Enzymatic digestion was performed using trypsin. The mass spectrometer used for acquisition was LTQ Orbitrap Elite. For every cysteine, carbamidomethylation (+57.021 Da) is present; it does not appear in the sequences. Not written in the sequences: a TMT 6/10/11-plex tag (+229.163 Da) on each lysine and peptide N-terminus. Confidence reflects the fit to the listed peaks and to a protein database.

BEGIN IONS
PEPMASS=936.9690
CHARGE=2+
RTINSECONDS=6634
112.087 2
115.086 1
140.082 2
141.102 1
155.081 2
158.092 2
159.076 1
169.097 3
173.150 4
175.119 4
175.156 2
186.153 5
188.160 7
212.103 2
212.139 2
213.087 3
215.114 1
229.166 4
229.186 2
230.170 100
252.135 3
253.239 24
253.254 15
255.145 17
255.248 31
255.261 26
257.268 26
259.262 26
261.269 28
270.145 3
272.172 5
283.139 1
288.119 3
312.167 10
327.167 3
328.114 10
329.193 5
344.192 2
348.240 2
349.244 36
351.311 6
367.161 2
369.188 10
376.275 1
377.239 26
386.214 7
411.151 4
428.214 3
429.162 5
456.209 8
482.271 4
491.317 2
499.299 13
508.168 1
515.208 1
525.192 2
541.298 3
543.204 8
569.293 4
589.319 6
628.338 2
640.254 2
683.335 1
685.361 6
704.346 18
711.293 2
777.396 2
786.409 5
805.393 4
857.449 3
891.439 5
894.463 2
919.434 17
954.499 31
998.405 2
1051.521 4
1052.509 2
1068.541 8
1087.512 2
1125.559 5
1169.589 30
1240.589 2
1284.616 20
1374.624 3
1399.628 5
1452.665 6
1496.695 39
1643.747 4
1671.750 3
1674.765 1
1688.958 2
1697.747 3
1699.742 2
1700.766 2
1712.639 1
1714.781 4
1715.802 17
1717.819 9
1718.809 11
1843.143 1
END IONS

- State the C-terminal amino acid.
  Arginine (R).

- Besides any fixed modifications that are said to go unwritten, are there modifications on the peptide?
  No, nothing to report.

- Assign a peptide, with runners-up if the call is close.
  FPDDTNPATGEIGGPR [0.99]

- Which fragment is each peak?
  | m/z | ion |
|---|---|
| 112.087 | R-NH3 immonium |
| 141.102 | internal-PA-CO |
| 155.081 | internal-GP |
| 158.092 | y1-NH3 |
| 159.076 | internal-TG |
| 169.097 | internal-PA |
| 175.119 | y1 |
| 212.103 | internal-NP |
| 213.087 | internal-PD |
| 230.170 | whole tag |
| 252.135 | internal-PAT-H2O |
| 255.145 | y2-NH3 |
| 270.145 | internal-PAT |
| 272.172 | y2 |
| 283.139 | internal-NPA |
| 288.119 | internal-TGE |
| 312.167 | y3-NH3 |
| 327.167 | internal-PATG |
| 328.114 | internal-PDD |
| 329.193 | y3 |
| 349.244 | a1 |
| 369.188 | y4-NH3 |
| 377.239 | b1 |
| 386.214 | y4 |
| 429.162 | internal-PDDT |
| 456.209 | internal-PATGE |
| 482.271 | y5-NH3 |
| 499.299 | y5 |
| 543.204 | internal-PDDTN |
| 569.293 | internal-PATGEI |
| 589.319 | b3 |
| 628.338 | y6 |
| 640.254 | internal-PDDTNP |
| 685.361 | y7 |
| 704.346 | b4 |
| 777.396 | a5 |
| 786.409 | y8 |
| 805.393 | b5 |
| 857.449 | y9 |
| 891.439 | a6 |
| 919.434 | b6 |
| 954.499 | y10 |
| 1051.521 | y11-NH3 |
| 1068.541 | y11 |
| 1169.589 | y12 |
| 1284.616 | y13 |
| 1374.624 | b11 |
| 1496.695 | y15 |

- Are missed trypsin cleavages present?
  None present.

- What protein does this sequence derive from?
  Succinate dehydrogenase assembly factor 4, mitochondrial (MGAL_10B002024, A0A8B6H3P9), residues 84 to 99.